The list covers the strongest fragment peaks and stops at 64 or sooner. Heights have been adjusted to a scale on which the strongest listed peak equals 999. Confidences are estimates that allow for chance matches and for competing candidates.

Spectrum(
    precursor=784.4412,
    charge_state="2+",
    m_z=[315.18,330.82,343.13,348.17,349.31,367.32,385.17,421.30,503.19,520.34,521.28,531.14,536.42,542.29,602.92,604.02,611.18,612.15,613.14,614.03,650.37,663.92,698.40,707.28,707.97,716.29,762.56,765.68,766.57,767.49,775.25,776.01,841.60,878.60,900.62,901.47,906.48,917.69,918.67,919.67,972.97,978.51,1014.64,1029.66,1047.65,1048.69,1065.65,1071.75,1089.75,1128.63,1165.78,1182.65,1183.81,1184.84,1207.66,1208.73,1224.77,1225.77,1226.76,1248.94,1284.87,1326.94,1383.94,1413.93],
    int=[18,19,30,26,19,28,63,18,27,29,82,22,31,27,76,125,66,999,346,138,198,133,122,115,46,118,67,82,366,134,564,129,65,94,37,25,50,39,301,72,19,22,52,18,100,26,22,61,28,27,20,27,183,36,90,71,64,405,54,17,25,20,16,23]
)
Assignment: AGLTPNK(+8.01)LDEK(+8.01)TEK(+8.01) (confident)
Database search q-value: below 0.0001
Assignments: {"b4": 343.13, "y3-H2O": 367.32, "y3": 385.17, "y4": 521.28, "b6-H2O": 536.42, "y5": 650.37, "y11²⁺": 663.92, "y6": 765.68, "prec-H2O²⁺": 775.25, "y7": 878.60, "b9-H2O": 900.62, "b9": 918.67, "b9 13C": 919.67, "y8": 1014.64, "b10-H2O": 1029.66, "b10": 1047.65, "b10 13C": 1048.69, "y9": 1128.63, "b11-H2O": 1165.78, "b11": 1183.81, "b11 13C": 1184.84, "y10-H2O": 1207.66, "y10": 1225.77, "y10 13C": 1226.76, "b12": 1284.87, "y11": 1326.94, "b13": 1413.93}

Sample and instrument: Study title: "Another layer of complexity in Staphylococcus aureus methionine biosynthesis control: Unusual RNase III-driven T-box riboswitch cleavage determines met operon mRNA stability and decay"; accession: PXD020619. The sample was prepared from Staphylococcus aureus subsp. aureus str. Newman. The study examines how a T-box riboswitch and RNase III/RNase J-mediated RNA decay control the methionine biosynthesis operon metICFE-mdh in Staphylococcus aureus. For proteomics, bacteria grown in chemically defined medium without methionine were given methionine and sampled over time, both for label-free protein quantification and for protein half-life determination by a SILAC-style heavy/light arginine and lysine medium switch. Sample details: strain: Newman; material: cells; medium: chemically defined medium without methionine; treatment: methionine addition after methionine deprivation; dose: 10 mM methionine. Digestion: trypsin. Fragment tolerance: 0.5 m/z.